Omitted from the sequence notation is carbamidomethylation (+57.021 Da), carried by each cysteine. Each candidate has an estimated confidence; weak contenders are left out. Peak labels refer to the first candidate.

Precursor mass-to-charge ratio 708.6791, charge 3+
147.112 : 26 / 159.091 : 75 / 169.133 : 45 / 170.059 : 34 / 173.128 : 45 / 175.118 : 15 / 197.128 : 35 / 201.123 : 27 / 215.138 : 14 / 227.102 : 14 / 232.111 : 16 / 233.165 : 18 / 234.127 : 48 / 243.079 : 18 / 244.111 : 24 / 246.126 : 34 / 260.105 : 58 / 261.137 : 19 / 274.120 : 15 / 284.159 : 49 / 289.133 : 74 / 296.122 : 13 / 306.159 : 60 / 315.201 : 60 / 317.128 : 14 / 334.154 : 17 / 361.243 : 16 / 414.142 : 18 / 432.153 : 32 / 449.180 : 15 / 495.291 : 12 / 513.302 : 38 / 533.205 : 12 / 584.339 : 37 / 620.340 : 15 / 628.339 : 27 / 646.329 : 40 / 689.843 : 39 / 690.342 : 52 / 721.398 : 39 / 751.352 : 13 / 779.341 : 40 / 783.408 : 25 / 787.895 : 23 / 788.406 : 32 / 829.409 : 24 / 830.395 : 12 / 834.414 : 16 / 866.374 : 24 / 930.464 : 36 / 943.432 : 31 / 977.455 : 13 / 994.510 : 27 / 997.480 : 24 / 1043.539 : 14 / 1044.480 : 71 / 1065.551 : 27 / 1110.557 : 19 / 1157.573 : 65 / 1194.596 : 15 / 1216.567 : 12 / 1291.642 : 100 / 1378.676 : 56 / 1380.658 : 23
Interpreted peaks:
- y1+, 147.112
- y3+, 315.201
- y5+, 513.302
- y6+, 584.339
- y7+, 721.398
- y9+, 994.510
- y10+, 1065.551
- y11+, 1194.596
- y12+, 1291.642
- y12++, 646.329
- y13+, 1378.676
- y13++, 689.843
- y15++, 787.895
- b2+, 334.154
- b3+, 449.180
- y2-NH3+, 201.123
- y5-H2O+, 495.291
- y6-NH3++, 284.159
- a2+, 306.159
- internal PV-CO, 169.133
- internal PV, 197.128
- internal PE, 227.102
- internal CI-CO, 246.126
- internal CI, 274.120
- imm. W, 159.091
- y13++ 13C, 690.342
Matches: {"WFDTPVSPEACIHAPTPAK": "secure, 99%"}
PTMs: only the fixed ones
Theoretical neutral mass: 2123.0146 Da
Cleavages seen: 13 of 18
Protein: Haloacid dehalogenase-like hydrolase domain-containing 5 (MEDL_65606, A0A8S3VKH6)
Protein positions: 97-115
Organism: Mytilus edulis
Observed mass: 2123.015 Da

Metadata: Taxonomy: Mytilus edulis. Experimental condition: material: digestive gland mitochondria; extract: phosphoprotein enrichment; treatment: normoxic control. Enzyme: trypsin. Spectrometer: Q Exactive.